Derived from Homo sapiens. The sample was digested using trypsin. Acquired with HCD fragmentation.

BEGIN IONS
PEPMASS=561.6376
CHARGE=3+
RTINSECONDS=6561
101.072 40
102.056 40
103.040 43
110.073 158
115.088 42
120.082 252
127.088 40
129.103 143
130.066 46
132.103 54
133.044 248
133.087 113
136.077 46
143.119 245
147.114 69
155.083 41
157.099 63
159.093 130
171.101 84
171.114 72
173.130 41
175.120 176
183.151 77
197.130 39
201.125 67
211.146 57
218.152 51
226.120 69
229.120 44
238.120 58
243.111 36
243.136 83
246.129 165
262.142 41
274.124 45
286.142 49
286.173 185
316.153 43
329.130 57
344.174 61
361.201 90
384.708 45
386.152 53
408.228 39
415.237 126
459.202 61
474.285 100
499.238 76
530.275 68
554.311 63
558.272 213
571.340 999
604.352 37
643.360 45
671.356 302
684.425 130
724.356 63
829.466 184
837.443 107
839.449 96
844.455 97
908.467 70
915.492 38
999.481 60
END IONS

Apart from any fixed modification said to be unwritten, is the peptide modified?
Yes. Modification entry: carbamidomethylation on C9.

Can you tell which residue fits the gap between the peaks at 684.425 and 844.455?
The separation is 160.030, consistent with cysteine (C) with carbamidomethylation at residue mass 160.031.

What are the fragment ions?
175.120  y1 +R
361.201  y2 +W
474.285  y3 +L
571.340  y4 +P
286.173  y4²⁺
684.425  y5 +L
844.455  y6 +C[Carbamidomethyl]
915.492  y7 +A
459.202  b4
558.272  b5 +V
671.356  b6 +L
384.708  b7²⁺ +P
839.449  b8 +A
999.481  b9 +C[Carbamidomethyl]
344.174  y2-NH3
554.311  y4-NH3
530.275  a5
643.360  a6
183.151  internal LP-CO
211.146  internal LP
246.129  internal C[Carbamidomethyl]L-CO
274.124  internal C[Carbamidomethyl]L
329.130  internal PAC[Carbamidomethyl]
110.073  imm(H)
120.082  imm(F)
133.044  imm(C(cam))
159.093  imm(W)

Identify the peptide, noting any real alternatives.
FSSHVLPAC[Carbamidomethyl]LPLWR 0.99

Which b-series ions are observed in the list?
b4, b5, b6, b7, b8 and b9.

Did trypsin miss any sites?
Zero missed sites.

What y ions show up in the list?
y1, y2, y3, y4, y5, y6 and y7.